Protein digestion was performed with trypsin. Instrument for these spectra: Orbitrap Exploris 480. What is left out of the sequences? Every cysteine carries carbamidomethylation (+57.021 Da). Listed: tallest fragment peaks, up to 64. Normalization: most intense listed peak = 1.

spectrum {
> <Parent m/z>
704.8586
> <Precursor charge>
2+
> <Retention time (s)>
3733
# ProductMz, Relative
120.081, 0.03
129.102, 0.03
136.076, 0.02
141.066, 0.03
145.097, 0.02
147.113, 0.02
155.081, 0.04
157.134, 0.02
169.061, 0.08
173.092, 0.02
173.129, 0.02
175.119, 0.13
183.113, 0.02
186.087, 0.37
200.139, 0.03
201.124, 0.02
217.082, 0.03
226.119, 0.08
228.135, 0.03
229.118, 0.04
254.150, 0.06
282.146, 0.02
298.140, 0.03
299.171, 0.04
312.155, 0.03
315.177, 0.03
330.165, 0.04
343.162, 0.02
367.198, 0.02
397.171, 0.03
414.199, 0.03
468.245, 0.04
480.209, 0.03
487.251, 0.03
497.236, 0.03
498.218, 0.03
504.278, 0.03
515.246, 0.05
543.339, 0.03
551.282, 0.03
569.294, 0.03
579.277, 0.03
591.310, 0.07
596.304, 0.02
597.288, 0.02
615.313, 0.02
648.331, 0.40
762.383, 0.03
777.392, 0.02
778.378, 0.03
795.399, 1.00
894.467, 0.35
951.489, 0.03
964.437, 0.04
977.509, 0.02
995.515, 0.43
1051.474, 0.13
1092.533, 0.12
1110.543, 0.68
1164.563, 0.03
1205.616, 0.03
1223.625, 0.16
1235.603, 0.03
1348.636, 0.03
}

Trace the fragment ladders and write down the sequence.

Precursor (2+) at m/z 704.8586: neutral mass 1407.703 Da.

y series (read from the C-terminus; start 19.018, water plus a proton):
y1 175.119: +156.101 = R
y ion 504.278: +329.159 = a gap (residues unknown)
y ion 591.310: +87.032 = S
y ion 648.331: +57.021 = G
y ion 795.399: +147.068 = F
y ion 894.467: +99.068 = V
y ion 995.515: +101.048 = T
y ion 1110.543: +115.028 = D
y ion 1223.625: +113.082 = L/I
From the last y ion up to MH+: 185.08 = a gap consistent with A + N, or G + Q

b series (read from the N-terminus; start 1.007, a proton):
b2 186.087: +185.080 = a gap consistent with A + N, or G + Q
b3 299.171: +113.084 = L/I
b4 414.199: +115.028 = D
b5 515.246: +101.047 = T

Combined: [185.080 Da]LDTVFGS[329.159 Da]R. These steps give only the mass of each gap. L is written for L/I.

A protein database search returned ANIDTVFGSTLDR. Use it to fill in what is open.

The gap of 185.080 is AN, calculated 185.080.
The gap of 329.159 is TLD, calculated 329.159.
Calculated mass 1407.699 Da; observed 1407.703 Da.

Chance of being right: 99%
Ion assignments:
120.081 Imm-F
169.061 b2-NH3
173.129 TV-CO internal
175.119 y1
183.113 TV-H2O internal
186.087 b2
200.139 NI-CO internal
201.124 TV internal
217.082 DT internal
228.135 NI internal
229.118 ID internal
282.146 b3-NH3
299.171 b3
312.155 IDT-H2O internal
330.165 IDT internal
343.162 NID internal
397.171 b4-NH3
414.199 b4
487.251 y4-NH3
497.236 b5-H2O
498.218 b5-NH3
504.278 y4
515.246 b5
591.310 y5
596.304 b6-H2O
597.288 b6-NH3
648.331 y6
777.392 y7-H2O
778.378 y7-NH3
795.399 y7
894.467 y8
977.509 y9-H2O
995.515 y9
1092.533 y10-H2O
1110.543 y10
1205.616 y11-H2O
1223.625 y11